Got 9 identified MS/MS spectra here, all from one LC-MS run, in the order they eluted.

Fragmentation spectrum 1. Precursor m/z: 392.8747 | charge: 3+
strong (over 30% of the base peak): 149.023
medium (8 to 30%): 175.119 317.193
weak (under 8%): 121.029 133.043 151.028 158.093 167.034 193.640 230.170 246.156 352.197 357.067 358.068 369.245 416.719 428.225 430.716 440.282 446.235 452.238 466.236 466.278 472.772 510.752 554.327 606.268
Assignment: [+229.1629]-RANC[+57.0215]EAAR 0.99
Modified residues: a TMT 6/10/11-plex tag on the N-terminus and carbamidomethylation on C4
Precursor error: -0.8 ppm
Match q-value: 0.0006
Order not shown by the fragments: A2-N3
Interpreted peaks: Imm-C(cam) at 133.043; y1-17 at 158.093; y1 at 175.119; b1^2 at 193.640; cleaved tag at 230.170; y2 at 246.156; y3 at 317.193; y4-18 at 428.225; b5^2 at 430.716; b2-17 at 440.282; y4 at 446.235; b6^2 at 466.236; b3-17 at 554.327; y5 at 606.268

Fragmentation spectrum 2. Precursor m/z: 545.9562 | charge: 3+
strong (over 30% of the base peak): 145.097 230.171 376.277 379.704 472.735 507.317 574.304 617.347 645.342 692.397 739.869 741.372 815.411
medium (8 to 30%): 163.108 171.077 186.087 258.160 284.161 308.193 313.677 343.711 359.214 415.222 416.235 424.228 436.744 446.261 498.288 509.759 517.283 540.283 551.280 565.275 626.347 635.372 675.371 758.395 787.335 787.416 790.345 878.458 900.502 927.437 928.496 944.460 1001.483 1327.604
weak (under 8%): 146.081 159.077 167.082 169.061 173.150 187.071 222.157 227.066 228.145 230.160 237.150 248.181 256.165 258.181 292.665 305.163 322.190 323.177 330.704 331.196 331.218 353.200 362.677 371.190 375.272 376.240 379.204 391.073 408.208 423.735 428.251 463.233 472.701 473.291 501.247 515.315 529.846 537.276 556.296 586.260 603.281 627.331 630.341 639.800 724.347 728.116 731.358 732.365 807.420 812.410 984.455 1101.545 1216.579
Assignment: [+229.1629]-ERQDADGQMK[+229.1629] 0.99
Modified residues: a TMT 6/10/11-plex tag on the N-terminus and a TMT 6/10/11-plex tag on K10
Precursor error: +1.0 ppm
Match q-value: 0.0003
Order not shown by the fragments: none
Interpreted peaks: DA-28 internal at 159.077; GQ internal at 186.087; DA internal at 187.071; cleaved tag at 230.171; b2^2 at 258.160; b3-17^2 at 313.677; b3^2 at 322.190; a1 at 331.218; b1 at 359.214; b4-17^2 at 371.190; y1 at 376.277; b4^2 at 379.704; b5^2 at 415.222; b6^2 at 472.735; b2-17 at 498.288; b7^2 at 501.247; y2 at 507.317; b2 at 515.315; precursor-17^3 at 540.283; b8^2 at 565.275; b3-17 at 626.347; y3 at 635.372; y4-17 at 675.371; y4 at 692.397; b4-17 at 741.372; b4 at 758.395; y5 at 807.420; b5-17 at 812.410; y6 at 878.458; b6-17 at 927.437; b6 at 944.460; b7-17 at 984.455; b7 at 1001.483

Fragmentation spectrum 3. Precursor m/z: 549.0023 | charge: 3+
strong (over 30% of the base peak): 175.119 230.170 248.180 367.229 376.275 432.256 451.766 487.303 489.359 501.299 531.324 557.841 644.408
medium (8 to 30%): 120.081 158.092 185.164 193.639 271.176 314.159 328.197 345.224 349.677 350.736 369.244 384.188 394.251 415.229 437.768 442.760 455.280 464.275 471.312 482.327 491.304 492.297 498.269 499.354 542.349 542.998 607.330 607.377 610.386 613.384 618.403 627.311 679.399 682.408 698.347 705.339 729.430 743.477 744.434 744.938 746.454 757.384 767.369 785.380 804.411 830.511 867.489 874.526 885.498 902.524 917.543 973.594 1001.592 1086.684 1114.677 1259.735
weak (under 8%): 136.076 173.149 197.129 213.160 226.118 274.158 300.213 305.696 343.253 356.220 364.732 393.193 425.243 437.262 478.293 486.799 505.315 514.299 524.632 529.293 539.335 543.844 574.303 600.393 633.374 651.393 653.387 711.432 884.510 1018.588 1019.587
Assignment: [+229.1629]-RLQTSSVLVSGLR 0.99
Modified residues: a TMT 6/10/11-plex tag on the N-terminus
Precursor error: -2.1 ppm
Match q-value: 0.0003
Order not shown by the fragments: none
Interpreted peaks: y1-17 at 158.092; y1 at 175.119; VL-28 internal at 185.164; b1^2 at 193.639; VL internal at 213.160; cleaved tag at 230.170; y2-17 at 271.176; b3-17^2 at 305.696; y3-17 at 328.197; y3 at 345.224; b4-17^2 at 356.220; b4^2 at 364.732; y4-17 at 415.229; y4 at 432.256; b6-18^2 at 442.760; b6^2 at 451.766; b2-17 at 482.327; b7-18^2 at 492.297; b2 at 499.354; b7^2 at 501.299; y5-17 at 514.299; y5 at 531.324; precursor-18^3 at 542.998; b8^2 at 557.841; b9^2 at 607.377; b3-17 at 610.386; y6 at 644.408; b11^2 at 679.399; b4-17 at 711.432; y7 at 743.477; y8 at 830.511; a6 at 874.526; b6-18 at 884.510; b6-17 at 885.498; b6 at 902.524; y9 at 917.543; a7 at 973.594; b7 at 1001.592; y10 at 1018.588; y10 isotope at 1019.587; a8 at 1086.684; b8 at 1114.677; y12 at 1259.735
Likely co-fragmented peptide: [+229.1629]-HMEASLQELK[+229.1629] (3+, m/z 548.65): y1 at 376.275; y2 at 489.359; b2 at 498.269; y3 at 618.403; b3 at 627.311; b4 at 698.347; b5 at 785.380

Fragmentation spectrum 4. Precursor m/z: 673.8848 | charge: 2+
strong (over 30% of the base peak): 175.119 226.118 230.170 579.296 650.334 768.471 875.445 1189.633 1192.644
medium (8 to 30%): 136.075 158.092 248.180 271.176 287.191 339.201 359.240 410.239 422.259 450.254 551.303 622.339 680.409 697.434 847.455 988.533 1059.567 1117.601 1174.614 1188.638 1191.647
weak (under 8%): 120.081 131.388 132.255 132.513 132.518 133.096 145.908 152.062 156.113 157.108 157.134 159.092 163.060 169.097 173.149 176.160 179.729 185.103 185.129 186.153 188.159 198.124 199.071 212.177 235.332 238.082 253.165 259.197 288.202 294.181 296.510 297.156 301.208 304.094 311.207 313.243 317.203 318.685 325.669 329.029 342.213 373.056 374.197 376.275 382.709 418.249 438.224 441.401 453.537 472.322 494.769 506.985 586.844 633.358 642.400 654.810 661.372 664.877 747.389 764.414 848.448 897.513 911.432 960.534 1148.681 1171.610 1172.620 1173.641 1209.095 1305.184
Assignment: [+229.1629]-GYEAPQIALR 0.99
Modified residues: a TMT 6/10/11-plex tag on the N-terminus
Precursor error: -0.5 ppm
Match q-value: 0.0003
Order not shown by the fragments: none
Interpreted peaks: Imm-Y at 136.075; y1-18 at 157.108; IA-28 internal at 157.134; y1-17 at 158.092; AP internal at 169.097; y1 at 175.119; IA internal at 185.129; PQ-28 internal at 198.124; PQ internal at 226.118; cleaved tag at 230.170; a1 at 259.197; y2-17 at 271.176; b1 at 287.191; y2 at 288.202; APQ internal at 297.156; PQI internal at 339.201; y3-17 at 342.213; y3 at 359.240; APQI internal at 410.239; a2 at 422.259; b2 at 450.254; y4 at 472.322; a3 at 551.303; b3 at 579.296; a4 at 622.339; b4 at 650.334; precursor-18^2 at 664.877; y6-17 at 680.409; y6 at 697.434; b5 at 747.389; y7 at 768.471; a6 at 847.455; b6 at 875.445; y8 at 897.513; a7 at 960.534; b7 at 988.533; b8 at 1059.567

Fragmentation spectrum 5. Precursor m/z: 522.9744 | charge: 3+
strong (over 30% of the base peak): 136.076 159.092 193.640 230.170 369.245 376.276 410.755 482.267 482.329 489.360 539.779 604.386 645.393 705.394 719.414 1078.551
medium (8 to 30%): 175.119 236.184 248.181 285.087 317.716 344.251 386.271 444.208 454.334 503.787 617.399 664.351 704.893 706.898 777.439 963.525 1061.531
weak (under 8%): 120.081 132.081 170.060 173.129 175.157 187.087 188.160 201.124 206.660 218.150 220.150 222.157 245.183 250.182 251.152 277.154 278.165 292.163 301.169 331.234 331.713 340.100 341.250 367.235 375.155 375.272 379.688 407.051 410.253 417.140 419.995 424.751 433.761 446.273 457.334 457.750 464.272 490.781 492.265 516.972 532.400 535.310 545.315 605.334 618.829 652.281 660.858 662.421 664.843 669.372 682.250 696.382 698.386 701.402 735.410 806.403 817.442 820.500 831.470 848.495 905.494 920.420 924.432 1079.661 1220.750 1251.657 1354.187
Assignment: [+229.1629]-RLYWDDLK[+229.1629] 0.99
Modified residues: a TMT 6/10/11-plex tag on the N-terminus and a TMT 6/10/11-plex tag on K8
Precursor error: +2.7 ppm
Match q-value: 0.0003
Order not shown by the fragments: none
Interpreted peaks: Imm-Y at 136.076; Imm-W at 159.092; b1^2 at 193.640; cleaved tag at 230.170; y2^2 at 245.183; b2^2 at 250.182; LY internal at 277.154; b3^2 at 331.713; y1 at 376.276; b1 at 386.271; WDD internal at 417.140; b4^2 at 424.751; b5^2 at 482.267; b2-17 at 482.329; y2 at 489.360; precursor-18^3 at 516.972; b6^2 at 539.779; y3 at 604.386; b3-17 at 645.393; b3 at 662.421; y4-18 at 701.402; y4 at 719.414; a4 at 820.500; b4-17 at 831.470; b4 at 848.495; y5 at 905.494; b5 at 963.525; b6-17 at 1061.531; b6 at 1078.551

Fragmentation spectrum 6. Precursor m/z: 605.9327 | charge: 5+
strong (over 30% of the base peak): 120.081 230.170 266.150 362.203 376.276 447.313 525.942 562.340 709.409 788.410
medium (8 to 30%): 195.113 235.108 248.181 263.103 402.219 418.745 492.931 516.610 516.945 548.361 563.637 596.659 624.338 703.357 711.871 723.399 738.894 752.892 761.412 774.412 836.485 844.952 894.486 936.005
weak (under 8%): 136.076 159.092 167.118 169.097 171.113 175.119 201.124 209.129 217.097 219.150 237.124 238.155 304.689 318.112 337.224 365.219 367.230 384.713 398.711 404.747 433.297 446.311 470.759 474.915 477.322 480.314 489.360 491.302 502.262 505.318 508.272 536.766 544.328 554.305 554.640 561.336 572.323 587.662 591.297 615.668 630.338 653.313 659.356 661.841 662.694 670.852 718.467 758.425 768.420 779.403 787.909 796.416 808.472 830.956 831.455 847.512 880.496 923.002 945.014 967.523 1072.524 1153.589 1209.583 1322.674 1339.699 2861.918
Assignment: [+229.1629]-GDLSGHFEHLM[+15.9949]VALVTPPAVFDAK[+229.1629] 0.90
Modified residues: a TMT 6/10/11-plex tag on the N-terminus, oxidation on M11 and a TMT 6/10/11-plex tag on K24
Precursor error: +4.0 ppm
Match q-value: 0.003
Order not shown by the fragments: G1-D2, L3-G5, F7-E8, M11-A19
Interpreted peaks: Imm-F at 120.081; cleaved tag at 230.170; PPA internal at 266.150; PPAV internal at 365.219; y1 at 376.276; b6^2 at 398.711; b2 at 402.219; y2 at 447.313; b8^2 at 536.766; y3-18 at 544.328; y3 at 562.340; b5 at 659.356; b10^2 at 661.841; y4 at 709.409; a6 at 768.420; b6 at 796.416; y5 at 808.472; b8 at 1072.524; b9 at 1209.583; b10 at 1322.674

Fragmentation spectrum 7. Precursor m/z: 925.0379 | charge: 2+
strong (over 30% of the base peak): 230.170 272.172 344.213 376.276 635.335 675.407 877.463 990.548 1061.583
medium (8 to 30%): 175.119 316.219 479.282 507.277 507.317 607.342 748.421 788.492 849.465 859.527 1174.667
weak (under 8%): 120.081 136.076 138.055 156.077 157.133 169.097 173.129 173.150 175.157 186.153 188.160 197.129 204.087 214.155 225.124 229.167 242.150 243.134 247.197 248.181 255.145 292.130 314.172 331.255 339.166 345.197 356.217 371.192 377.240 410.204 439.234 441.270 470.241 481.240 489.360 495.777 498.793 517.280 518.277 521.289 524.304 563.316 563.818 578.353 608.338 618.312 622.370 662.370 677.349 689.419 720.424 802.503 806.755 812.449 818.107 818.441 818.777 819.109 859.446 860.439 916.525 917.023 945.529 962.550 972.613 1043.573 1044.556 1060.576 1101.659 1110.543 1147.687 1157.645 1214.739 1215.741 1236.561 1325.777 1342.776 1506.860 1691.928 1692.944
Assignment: [+229.1629]-NYQLELALPAMK[+229.1629] 0.99
Modified residues: a TMT 6/10/11-plex tag on the N-terminus and a TMT 6/10/11-plex tag on K12
Precursor error: +1.5 ppm
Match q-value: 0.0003
Order not shown by the fragments: none
Interpreted peaks: Imm-Y at 136.076; PA internal at 169.097; QL-28 internal at 214.155; LE-18 internal at 225.124; cleaved tag at 230.170; QL internal at 242.150; LE internal at 243.134; YQ internal at 292.130; ELA internal at 314.172; a1 at 316.219; b1 at 344.213; LEL internal at 356.217; QLE internal at 371.192; y1 at 376.276; a2 at 479.282; b2 at 507.277; y2 at 507.317; y3 at 578.353; a3 at 607.342; b3-17 at 618.312; b3 at 635.335; y4 at 675.407; a4 at 720.424; b4 at 748.421; y5 at 788.492; a5 at 849.465; b5-18 at 859.446; y6 at 859.527; b5-17 at 860.439; b5 at 877.463; precursor-17^2 at 916.525; precursor-17^2 isotope at 917.023; a6 at 962.550; y7 at 972.613; b6 at 990.548; b7-18 at 1043.573; b7-17 at 1044.556; b7 at 1061.583; y8 at 1101.659; b8-17 at 1157.645; b8 at 1174.667; y9 at 1214.739; y10-17 at 1325.777

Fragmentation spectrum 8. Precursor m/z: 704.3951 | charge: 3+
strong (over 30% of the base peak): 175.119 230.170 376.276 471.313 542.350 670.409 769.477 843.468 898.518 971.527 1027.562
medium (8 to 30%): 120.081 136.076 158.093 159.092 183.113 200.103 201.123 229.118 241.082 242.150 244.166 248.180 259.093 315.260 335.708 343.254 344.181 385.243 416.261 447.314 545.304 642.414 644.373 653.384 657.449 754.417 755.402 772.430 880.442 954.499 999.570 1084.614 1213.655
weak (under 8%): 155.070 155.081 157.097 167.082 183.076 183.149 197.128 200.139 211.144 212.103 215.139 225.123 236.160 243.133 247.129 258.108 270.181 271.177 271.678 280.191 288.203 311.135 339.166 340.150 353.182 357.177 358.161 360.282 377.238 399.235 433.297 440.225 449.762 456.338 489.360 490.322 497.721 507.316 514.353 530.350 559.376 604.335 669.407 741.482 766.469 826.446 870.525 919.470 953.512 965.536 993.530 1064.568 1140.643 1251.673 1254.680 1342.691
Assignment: [+229.1629]-LQAQVEELQAQVEQLR 0.99
Modified residues: a TMT 6/10/11-plex tag on the N-terminus
Precursor error: +2.3 ppm
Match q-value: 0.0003
Order not shown by the fragments: none
Interpreted peaks: y1-17 at 158.093; y1 at 175.119; QA internal at 200.103; VE-28 internal at 201.123; EL-28 internal at 215.139; EL-18 internal at 225.123; VE internal at 229.118; cleaved tag at 230.170; EE-18 internal at 241.082; LQ internal at 242.150; EL internal at 243.133; EQ internal at 258.108; EE internal at 259.093; y2-17 at 271.177; y2 at 288.203; a1 at 315.260; QVE-18 internal at 339.166; VEE-18 internal at 340.150; b1 at 343.254; QVE internal at 357.177; VEE internal at 358.161; y3-17 at 399.235; y3 at 416.261; b2 at 471.313; a3 at 514.353; b3 at 542.350; y4 at 545.304; a4 at 642.414; y5 at 644.373; b4-17 at 653.384; b4 at 670.409; a5 at 741.482; y6-18 at 754.417; y6-17 at 755.402; b5 at 769.477; y6 at 772.430; y7-17 at 826.446; y7 at 843.468; a6 at 870.525; b6 at 898.518; y8-18 at 953.512; y8-17 at 954.499; y8 at 971.527; a7 at 999.570; b7 at 1027.562; y9 at 1084.614; b8 at 1140.643; y10 at 1213.655; b9-17 at 1251.673; y11 at 1342.691

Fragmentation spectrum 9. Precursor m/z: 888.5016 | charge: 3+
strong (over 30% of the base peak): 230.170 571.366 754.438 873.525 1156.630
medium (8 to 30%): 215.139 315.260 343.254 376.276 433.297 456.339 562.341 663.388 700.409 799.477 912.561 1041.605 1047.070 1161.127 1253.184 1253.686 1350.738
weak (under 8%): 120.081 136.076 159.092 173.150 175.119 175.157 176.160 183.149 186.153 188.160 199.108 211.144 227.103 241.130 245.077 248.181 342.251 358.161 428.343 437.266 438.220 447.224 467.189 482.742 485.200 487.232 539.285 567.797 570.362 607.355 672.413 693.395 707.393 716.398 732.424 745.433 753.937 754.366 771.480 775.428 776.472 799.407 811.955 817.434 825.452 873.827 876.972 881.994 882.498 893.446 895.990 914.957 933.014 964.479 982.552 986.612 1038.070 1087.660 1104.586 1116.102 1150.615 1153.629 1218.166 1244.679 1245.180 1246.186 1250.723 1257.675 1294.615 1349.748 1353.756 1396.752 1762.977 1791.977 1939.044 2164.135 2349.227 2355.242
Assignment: [+229.1629]-LIDEVIEDTRYTLPLTEGK[+229.1629] 0.99
Modified residues: a TMT 6/10/11-plex tag on the N-terminus and a TMT 6/10/11-plex tag on K19
Precursor error: -0.2 ppm
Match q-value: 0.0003
Order not shown by the fragments: none
Interpreted peaks: Imm-Y at 136.076; LP-28 internal at 183.149; LP internal at 211.144; TL internal at 215.139; cleaved tag at 230.170; DE internal at 245.077; a1 at 315.260; b1 at 343.254; IDE internal at 358.161; y1 at 376.276; a2 at 428.343; y2 at 433.297; y6^2 at 437.266; b2 at 456.339; y3 at 562.341; b3 at 571.366; y4 at 663.388; a4 at 672.413; b4 at 700.409; b10^2 at 707.393; y11-18^2 at 745.433; y11^2 at 754.438; a5 at 771.480; y5 at 776.472; b5 at 799.477; y12^2 at 811.955; y6 at 873.525; precursor-18^3 at 882.498; b13^2 at 895.990; b6 at 912.561; y14^2 at 933.014; y15^2 at 982.552; y7 at 986.612; y16-18^2 at 1038.070; b7 at 1041.605; y16^2 at 1047.070; y8 at 1087.660; y17^2 at 1104.586; b17^2 at 1116.102; b8 at 1156.630; y18^2 at 1161.127; y9 at 1250.723; b9 at 1257.675; b10-17 at 1396.752

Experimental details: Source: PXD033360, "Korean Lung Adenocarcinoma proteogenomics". Derived from Homo sapiens. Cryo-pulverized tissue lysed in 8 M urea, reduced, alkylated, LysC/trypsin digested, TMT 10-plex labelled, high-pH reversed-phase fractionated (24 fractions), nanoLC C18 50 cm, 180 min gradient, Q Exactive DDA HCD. The sample: material: lung tissue; clinical group: never-smoker lung adenocarcinoma without EGFR or ALK alteration; extract: tryptic peptides, high-pH reversed-phase fraction, global proteome; fraction: 10. Proteolysis was carried out with trypsin. The peptide ions were fragmented by HCD; the mass spectrometer was Q Exactive.